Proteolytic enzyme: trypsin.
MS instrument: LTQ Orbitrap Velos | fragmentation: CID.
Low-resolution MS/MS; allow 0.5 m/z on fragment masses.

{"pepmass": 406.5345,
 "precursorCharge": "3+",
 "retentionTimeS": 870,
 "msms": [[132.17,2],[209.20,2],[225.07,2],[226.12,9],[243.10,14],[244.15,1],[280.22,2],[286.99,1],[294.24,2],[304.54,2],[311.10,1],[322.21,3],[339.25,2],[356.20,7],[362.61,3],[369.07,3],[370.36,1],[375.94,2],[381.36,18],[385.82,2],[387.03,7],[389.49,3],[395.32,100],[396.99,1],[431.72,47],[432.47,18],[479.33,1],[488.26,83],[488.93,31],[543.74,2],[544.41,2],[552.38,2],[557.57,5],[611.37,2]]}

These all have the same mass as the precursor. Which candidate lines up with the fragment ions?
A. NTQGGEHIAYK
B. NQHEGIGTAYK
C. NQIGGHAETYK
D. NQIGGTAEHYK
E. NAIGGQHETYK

Result: C, NQIGGHAETYK. How many b and y ions does each candidate match? 3 for A, 5 for B, 8 for C, 5 for D and 4 for E.

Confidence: strong, 95%
Peak annotations:
ion	m/z
b2-NH3	226.12
b2	243.10
b3	356.20
b8-H2O²⁺ or b4-H2O	395.32
y8²⁺	431.72
y9²⁺	488.26